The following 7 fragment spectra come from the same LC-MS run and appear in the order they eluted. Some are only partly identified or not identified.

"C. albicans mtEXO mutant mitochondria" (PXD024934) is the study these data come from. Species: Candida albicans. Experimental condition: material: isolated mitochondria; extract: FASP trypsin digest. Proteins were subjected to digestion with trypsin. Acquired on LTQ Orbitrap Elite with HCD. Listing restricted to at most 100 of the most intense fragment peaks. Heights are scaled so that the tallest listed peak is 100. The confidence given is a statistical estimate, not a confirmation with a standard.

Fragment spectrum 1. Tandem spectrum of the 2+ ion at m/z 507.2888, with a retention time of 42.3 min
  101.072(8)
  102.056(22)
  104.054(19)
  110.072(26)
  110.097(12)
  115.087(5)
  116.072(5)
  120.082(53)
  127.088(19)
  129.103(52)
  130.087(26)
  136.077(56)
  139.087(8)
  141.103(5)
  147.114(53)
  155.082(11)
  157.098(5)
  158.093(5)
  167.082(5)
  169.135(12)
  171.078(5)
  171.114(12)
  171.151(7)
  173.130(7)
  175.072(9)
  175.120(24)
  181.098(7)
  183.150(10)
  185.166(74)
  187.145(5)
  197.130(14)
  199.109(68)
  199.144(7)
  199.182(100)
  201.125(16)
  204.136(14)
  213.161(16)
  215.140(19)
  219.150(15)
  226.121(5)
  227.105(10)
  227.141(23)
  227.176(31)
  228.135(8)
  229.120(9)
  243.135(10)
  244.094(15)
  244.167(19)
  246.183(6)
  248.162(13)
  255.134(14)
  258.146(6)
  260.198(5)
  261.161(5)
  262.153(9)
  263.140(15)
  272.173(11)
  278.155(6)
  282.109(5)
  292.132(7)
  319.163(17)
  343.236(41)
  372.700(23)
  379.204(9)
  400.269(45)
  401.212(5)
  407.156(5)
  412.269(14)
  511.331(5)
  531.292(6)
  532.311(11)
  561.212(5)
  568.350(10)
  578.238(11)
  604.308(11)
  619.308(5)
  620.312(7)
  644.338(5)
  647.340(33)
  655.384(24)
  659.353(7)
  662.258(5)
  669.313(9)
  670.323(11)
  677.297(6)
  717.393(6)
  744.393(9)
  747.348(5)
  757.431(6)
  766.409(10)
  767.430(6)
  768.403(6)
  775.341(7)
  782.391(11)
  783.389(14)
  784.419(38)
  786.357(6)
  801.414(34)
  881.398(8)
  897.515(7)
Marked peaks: 185.166 [a2], 147.114 [y1], 129.103 [y1-H2O], 343.236 [y3-H2O], 801.414 [y8], 647.340 [y6], 130.087 [y1-NH3], 372.700 [y7^2], 213.161 [b2], 532.311 [y5], 744.393 [y7], 258.146 [y5-NH3^2], 401.212 [y8^2], 260.198 [y2]
Proposed peptide: LVGPN(deam)GNTLK 98%

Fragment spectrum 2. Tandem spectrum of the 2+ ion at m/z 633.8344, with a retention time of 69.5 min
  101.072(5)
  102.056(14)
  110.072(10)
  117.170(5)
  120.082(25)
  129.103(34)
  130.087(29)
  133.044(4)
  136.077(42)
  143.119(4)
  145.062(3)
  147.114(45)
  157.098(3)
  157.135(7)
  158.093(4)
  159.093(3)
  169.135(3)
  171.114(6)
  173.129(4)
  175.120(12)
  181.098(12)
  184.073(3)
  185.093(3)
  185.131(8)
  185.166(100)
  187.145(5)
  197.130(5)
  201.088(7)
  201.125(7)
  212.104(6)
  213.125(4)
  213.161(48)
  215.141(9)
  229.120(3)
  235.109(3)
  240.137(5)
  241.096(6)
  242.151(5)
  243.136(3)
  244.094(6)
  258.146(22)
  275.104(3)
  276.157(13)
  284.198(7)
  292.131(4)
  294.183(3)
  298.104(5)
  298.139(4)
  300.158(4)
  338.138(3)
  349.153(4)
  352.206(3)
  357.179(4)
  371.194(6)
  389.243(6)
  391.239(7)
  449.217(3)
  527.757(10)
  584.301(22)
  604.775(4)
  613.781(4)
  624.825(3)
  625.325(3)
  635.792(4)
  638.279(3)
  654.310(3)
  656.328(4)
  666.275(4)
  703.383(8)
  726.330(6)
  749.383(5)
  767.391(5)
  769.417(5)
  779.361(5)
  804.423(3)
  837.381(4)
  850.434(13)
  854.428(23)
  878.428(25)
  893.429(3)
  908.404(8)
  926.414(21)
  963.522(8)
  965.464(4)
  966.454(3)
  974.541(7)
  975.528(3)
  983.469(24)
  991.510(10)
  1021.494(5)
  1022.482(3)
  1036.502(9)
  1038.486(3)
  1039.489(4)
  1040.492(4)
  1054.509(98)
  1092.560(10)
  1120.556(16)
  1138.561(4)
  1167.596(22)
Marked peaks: 185.166 [a2], 1054.509 [y9], 213.161 [b2], 147.114 [y1], 129.103 [y1-H2O], 130.087 [y1-NH3], 878.428 [b8], 983.469 [y8], 854.428 [y7], 584.301 [y10^2], 1167.596 [y10], 258.146 [y2-H2O], 1120.556 [b10], 102.056 [imm E], 850.434 [a8], 276.157 [y2], 991.510 [b9], 527.757 [y9^2], 1092.560 [a10], 215.141 [internal IE-CO], 1036.502 [y9-H2O], 963.522 [a9], 185.131 [internal LA], 201.125 [internal SL], 157.135 [internal LA-CO], 201.088 [internal AE], 284.198 [b3], 389.243 [y3], 767.391 [y6], 749.383 [y6-H2O], 965.464 [y8-H2O], 173.129 [internal SL-CO], 243.136 [internal IE], 625.325 [precursor-NH3^2], 654.310 [y5], 624.825 [precursor-H2O^2]
Proposed peptide: VLAESLNEIEK with a sodium ion in place of a proton (+21.982 Da) (unlocalised) 90%

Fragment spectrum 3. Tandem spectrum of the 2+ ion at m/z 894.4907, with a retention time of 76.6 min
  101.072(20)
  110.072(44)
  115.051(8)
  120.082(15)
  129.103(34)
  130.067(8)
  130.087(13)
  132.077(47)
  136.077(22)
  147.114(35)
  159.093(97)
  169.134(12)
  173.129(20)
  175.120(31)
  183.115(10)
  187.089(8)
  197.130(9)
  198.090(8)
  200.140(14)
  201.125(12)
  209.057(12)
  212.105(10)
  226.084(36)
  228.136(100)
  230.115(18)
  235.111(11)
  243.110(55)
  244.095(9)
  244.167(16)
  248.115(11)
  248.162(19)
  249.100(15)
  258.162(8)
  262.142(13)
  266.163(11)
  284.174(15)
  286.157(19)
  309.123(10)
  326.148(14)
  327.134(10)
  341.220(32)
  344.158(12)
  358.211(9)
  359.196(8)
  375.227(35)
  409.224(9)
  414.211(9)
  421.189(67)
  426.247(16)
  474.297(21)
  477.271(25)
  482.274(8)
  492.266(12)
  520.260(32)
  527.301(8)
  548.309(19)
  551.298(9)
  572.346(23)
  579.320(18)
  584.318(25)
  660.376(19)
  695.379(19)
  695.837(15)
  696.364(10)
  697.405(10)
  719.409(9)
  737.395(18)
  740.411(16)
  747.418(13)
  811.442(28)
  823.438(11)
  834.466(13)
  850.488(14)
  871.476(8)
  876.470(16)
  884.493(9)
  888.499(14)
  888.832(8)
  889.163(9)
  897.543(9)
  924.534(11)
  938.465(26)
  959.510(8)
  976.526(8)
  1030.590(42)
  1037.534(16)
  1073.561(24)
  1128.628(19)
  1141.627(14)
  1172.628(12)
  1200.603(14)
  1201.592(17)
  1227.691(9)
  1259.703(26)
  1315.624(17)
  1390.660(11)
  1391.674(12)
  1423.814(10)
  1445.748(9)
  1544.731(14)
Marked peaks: 228.136 [b2], 159.093 [imm W], 110.072 [imm H], 1030.590 [y9], 147.114 [y1], 129.103 [y1-H2O], 341.220 [b3], 811.442 [b14-H2O^2], 1259.703 [y11], 584.318 [y5], 101.072 [imm Q], 284.174 [y2], 200.140 [a2], 1141.627 [y10-NH3], 130.087 [y1-NH3], 834.466 [y7], 266.163 [y2-H2O], 697.405 [y6], 884.493 [precursor-H2O^2], 409.224 [y7-NH3^2], 527.301 [b4]
Proposed peptide: INLWTQPVHLSNVHK isolated at M+2 80%; else INLWTQ(deam)PVHLSNVHK isolated at M+1 10%
The extra dalton could be deamidation or an isotope peak.

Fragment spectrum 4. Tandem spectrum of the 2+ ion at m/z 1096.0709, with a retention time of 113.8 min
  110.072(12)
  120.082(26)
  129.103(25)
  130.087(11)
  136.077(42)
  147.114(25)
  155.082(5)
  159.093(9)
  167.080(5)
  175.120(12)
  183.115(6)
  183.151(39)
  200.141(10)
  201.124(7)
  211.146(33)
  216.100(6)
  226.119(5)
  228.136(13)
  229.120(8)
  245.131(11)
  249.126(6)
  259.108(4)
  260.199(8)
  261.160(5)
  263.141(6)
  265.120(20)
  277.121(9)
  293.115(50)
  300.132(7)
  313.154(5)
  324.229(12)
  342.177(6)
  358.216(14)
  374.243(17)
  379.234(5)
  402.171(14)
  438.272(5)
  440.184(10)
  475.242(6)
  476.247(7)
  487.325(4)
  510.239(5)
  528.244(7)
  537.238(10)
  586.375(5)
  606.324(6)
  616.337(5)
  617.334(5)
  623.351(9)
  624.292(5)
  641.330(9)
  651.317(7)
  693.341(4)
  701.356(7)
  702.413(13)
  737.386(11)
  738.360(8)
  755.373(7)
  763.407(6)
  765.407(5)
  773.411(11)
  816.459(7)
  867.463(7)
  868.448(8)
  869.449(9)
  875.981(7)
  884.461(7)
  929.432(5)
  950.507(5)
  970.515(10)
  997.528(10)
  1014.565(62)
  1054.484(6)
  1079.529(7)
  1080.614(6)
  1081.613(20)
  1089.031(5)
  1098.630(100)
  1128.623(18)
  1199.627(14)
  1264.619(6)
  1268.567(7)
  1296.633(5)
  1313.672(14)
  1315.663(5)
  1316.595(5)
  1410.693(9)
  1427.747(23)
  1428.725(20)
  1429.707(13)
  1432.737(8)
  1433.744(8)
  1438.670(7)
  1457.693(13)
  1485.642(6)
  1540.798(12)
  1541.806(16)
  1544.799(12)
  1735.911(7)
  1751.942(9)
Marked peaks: 1014.565 [y9], 293.115 [b2], 136.077 [imm Y], 120.082 [imm F], 147.114 [y1], 129.103 [y1-H2O], 1427.747 [y13], 265.120 [a2], 374.243 [y3], 1541.806 [y14 isotope], 358.216 [internal FPI], 1313.672 [y12], 702.413 [y6], 324.229 [internal PII], 1540.798 [y14], 130.087 [y1-NH3], 537.238 [b4], 997.528 [y9-NH3], 440.184 [b3], 623.351 [internal PIINNA], 1410.693 [y13-NH3], 641.330 [internal PTNTNI], 260.199 [y2], 528.244 [internal PTNTN], 867.463 [y16-NH3^2], 300.132 [internal NNA], 816.459 [y7], 875.981 [y16^2], 763.407 [b6], 342.177 [internal INN], 438.272 [internal PIIN], 313.154 [internal NPT], 487.325 [y4]
Proposed peptide: YEFPIINNANPTNTNINIK isolated at M+1 95%

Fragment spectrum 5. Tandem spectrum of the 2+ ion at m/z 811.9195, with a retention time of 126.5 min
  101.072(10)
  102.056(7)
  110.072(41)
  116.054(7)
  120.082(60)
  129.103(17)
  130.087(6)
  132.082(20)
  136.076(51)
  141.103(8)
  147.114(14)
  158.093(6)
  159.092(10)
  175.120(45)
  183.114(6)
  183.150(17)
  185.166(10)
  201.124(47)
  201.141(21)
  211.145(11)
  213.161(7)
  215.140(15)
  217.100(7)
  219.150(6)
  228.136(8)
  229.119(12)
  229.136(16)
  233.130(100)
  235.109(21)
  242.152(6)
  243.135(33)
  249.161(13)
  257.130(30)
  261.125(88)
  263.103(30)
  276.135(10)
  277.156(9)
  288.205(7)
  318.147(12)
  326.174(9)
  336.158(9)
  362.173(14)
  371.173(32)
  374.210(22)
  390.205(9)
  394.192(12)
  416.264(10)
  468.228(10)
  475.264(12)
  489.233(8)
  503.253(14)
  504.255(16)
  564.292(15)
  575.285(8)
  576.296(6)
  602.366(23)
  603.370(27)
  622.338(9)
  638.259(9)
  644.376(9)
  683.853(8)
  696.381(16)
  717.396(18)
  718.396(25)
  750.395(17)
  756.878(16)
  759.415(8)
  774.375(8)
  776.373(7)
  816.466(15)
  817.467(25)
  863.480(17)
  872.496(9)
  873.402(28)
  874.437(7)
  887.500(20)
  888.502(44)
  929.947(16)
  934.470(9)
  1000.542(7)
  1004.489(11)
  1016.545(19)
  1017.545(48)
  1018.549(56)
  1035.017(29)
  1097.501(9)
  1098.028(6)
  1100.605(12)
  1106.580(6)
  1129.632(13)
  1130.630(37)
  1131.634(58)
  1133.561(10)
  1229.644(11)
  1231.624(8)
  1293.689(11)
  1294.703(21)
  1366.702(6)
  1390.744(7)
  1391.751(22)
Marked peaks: no assignments
Proposed peptide: no reliable match

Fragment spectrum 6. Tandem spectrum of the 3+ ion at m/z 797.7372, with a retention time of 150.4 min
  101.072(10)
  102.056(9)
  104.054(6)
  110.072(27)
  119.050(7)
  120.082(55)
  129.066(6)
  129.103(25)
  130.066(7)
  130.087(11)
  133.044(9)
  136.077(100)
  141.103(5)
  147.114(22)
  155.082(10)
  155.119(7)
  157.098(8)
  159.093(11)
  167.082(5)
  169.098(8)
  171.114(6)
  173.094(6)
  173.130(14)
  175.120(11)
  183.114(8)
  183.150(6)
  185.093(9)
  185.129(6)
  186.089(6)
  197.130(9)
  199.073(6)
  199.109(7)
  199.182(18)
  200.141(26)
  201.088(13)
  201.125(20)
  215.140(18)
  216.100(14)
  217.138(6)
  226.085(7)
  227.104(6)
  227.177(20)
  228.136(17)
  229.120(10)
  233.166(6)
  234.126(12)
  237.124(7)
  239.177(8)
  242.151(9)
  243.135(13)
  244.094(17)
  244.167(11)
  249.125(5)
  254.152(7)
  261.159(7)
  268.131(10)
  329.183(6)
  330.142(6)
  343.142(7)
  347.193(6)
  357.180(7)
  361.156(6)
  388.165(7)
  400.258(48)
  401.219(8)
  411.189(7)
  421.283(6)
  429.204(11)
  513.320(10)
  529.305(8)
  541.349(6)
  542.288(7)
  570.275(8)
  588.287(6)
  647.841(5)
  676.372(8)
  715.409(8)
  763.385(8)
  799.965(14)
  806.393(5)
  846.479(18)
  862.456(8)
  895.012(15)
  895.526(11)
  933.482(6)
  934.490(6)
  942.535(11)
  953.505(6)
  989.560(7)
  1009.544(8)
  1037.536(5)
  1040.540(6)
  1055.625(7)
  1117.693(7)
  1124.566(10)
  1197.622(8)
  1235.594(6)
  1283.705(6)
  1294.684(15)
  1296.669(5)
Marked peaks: 136.077 [imm Y], 120.082 [imm F], 400.258 [y4], 200.141 [a2], 129.103 [y1-H2O], 147.114 [y1], 846.479 [y8], 228.136 [b2], 1294.684 [y12], 130.087 [y1-NH3], 133.044 [imm C(cam)], 102.056 [imm E], 676.372 [y6], 1009.544 [y9], 529.305 [y5], 570.275 [b5-H2O], 1197.622 [y11], 388.165 [b3], 254.152 [internal PGV], 104.054 [imm M], 588.287 [b5], 361.156 [internal LC(cam)S], 647.841 [y12^2]
Proposed peptide: NLC(cam)SIMITYPSTYGLFEPGVK isolated at M+1 99%

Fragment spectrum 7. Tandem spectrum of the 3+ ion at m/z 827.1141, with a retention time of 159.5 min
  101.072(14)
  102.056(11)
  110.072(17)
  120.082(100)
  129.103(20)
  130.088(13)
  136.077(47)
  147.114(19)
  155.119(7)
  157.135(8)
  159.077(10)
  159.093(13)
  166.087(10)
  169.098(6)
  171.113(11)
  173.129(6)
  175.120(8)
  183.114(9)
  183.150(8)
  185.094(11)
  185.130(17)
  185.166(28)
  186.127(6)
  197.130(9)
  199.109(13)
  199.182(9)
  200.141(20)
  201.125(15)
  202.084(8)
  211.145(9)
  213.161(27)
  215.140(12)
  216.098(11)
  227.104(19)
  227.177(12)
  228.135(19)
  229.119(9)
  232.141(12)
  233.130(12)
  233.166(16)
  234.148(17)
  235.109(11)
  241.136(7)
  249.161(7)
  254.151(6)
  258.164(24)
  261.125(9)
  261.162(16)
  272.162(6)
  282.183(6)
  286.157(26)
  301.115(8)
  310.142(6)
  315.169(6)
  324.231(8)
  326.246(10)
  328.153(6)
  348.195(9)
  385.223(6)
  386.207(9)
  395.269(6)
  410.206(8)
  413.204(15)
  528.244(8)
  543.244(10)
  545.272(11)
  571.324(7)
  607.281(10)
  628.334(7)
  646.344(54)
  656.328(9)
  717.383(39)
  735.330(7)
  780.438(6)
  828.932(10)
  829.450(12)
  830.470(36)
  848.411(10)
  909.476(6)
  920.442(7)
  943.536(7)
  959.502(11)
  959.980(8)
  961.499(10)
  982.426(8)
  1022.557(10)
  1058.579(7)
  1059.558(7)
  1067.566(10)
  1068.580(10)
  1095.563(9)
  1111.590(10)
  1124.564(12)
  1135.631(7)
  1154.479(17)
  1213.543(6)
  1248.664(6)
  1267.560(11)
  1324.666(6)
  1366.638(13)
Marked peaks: 120.082 [imm F], 646.344 [y6], 717.383 [y7], 830.470 [y8], 129.103 [y1-H2O], 147.114 [y1], 185.130 [b2], 234.148 [y2], 413.204 [internal PSLD], 130.088 [y1-NH3], 829.450 [b8-NH3], 102.056 [imm E], 166.087 [y3-H2O^2], 543.244 [internal PETTN], 656.328 [internal PETTNI], 386.207 [b4], 348.195 [internal ISF], 157.135 [a2], 628.334 [y6-H2O], 282.183 [internal IAP], 328.153 [internal PET], 310.142 [internal PET-H2O], 395.269 [internal IIAP], 254.151 [b3-H2O], 272.162 [b3], 315.169 [internal SNI]
Proposed peptide: LASNISFLFPETTNIIAPSLDSK isolated at M+1 75%; else LASNISFLFPETTN(deam)IIAPSLDSK 15%
The extra dalton could be deamidation or an isotope peak.